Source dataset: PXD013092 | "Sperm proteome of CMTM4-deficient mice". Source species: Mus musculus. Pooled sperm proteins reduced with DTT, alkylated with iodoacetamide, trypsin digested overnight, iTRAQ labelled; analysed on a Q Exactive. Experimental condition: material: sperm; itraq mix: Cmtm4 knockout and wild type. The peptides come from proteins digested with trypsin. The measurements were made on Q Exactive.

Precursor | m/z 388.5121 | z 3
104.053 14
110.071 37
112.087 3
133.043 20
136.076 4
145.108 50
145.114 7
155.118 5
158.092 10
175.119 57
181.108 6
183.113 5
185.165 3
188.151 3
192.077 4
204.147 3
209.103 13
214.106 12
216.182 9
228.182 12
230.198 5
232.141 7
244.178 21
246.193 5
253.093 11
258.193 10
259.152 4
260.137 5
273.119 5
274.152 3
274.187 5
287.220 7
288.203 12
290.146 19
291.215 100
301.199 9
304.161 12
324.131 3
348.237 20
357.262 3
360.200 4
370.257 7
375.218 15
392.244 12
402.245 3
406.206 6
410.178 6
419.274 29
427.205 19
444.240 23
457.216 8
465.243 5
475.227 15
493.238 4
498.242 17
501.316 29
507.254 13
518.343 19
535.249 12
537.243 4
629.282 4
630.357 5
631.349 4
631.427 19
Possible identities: {"[iTRAQ4plex]-VMC[Carbamidomethyl]MAHDR": "99%"}
Modifications: an iTRAQ 4-plex tag on the N-terminus and carbamidomethylation on C3; Chemical formula: C43[13C]3H78N15[15N]O13S3; Monoisotopic mass: 1162.5167 Da; Share of listed intensity explained: 42%; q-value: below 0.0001; Observed mass: 1162.514 Da; Residues whose order the peaks leave open: none
Peaks accounted for:
175.119  y1+
145.108  whole tag
110.071  immonium H
244.178  b1+
133.043  immonium C(cam)
427.205  y3+
290.146  y2+
498.242  y4+
375.218  b2+
104.053  immonium M
507.254  a3+
535.249  b3+
214.106  y3++
158.092  y1-NH3+
216.182  a1+
410.178  y3-NH3+
273.119  y2-NH3+
629.282  y5+
112.087  immonium R-NH3
324.131  internal AHD